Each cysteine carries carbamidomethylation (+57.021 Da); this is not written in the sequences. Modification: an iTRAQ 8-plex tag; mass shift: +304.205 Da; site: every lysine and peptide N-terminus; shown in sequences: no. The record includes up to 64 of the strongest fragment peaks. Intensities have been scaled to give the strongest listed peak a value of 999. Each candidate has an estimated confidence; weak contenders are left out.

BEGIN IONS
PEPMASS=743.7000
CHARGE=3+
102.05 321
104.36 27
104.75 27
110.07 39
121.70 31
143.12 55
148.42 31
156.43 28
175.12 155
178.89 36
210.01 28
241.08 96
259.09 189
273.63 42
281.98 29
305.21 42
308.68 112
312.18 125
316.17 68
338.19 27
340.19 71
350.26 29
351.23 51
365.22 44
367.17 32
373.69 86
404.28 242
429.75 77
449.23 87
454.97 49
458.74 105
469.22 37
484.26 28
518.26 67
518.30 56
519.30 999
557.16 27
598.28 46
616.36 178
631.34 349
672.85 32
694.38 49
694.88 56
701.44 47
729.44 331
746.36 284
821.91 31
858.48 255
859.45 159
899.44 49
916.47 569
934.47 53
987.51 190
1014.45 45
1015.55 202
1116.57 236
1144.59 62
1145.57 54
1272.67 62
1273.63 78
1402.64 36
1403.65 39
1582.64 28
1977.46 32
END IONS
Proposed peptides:
1. VDPLEEEVGLDIS[+79.9663]HHR | 99%
Modifications: phosphorylation on S13; Elemental formula: C86[13C]7H150N26[15N]O34P; Calculated mass: 2228.0781 Da; Matched intensity: 78%; Cleavages seen: 10 of 15; Residues the ladder does not order: G9-S13
Peaks accounted for: 102.05 Imm-E, 110.07 Imm-H, 175.12 y1+, 241.08 internal-EE-H2O, 259.09 internal-EE, 305.21 intact tag, 312.18 y2+, 316.17 y5-H3PO4++, 340.19 internal-PLE, 373.69 y6-H3PO4++, 404.28 b1+, 449.23 y3+, 458.74 y8-H3PO4++, 469.22 internal-PLEE, 518.26 y4-H3PO4+, 519.30 b2+, 598.28 internal-PLEEE, 616.36 b3+, 631.34 y5-H3PO4+, 701.44 a4+, 729.44 b4+, 746.36 y6-H3PO4+, 858.48 b5+, 859.45 y7-H3PO4+, 916.47 y8-H3PO4+, 1014.45 y8+, 1015.55 y9-H3PO4+, 1116.57 b7+, 1144.59 y10-H3PO4+, 1273.63 y11-H3PO4+

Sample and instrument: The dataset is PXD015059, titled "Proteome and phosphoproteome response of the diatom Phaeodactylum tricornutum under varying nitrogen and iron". In terms of species, the sample is from Phaeodactylum tricornutum. Sample details: material: cells; fraction: fraction 2. Measurements were performed with LTQ Orbitrap Velos as the instrument.